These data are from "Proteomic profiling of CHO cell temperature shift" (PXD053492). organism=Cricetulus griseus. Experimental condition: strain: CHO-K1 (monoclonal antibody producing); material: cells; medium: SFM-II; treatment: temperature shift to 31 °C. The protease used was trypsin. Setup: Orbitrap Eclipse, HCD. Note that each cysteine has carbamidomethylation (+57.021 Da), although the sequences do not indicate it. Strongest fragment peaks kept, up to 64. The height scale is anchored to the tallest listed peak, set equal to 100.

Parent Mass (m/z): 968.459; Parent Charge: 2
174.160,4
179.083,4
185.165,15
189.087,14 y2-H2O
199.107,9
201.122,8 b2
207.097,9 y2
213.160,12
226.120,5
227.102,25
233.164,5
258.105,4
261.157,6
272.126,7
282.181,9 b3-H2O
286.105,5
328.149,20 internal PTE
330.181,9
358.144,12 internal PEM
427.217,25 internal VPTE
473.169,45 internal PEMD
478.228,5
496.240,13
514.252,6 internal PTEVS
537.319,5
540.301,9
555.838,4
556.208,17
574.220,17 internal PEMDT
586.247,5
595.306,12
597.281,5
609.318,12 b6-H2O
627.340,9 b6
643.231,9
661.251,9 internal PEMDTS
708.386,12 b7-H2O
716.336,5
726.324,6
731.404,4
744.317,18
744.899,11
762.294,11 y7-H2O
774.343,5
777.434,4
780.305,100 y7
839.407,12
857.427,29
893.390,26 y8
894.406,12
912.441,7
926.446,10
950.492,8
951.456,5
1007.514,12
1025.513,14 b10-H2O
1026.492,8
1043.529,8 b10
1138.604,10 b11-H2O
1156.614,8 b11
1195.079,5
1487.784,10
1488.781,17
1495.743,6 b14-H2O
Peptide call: LSVPTEVSTEIPEMDTST - 0.90
Modified residues: none
Theoretical neutral mass: 1934.9031 Da
Bonds covered: 5 of 17
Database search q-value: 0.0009
Measured neutral mass: 1934.903 Da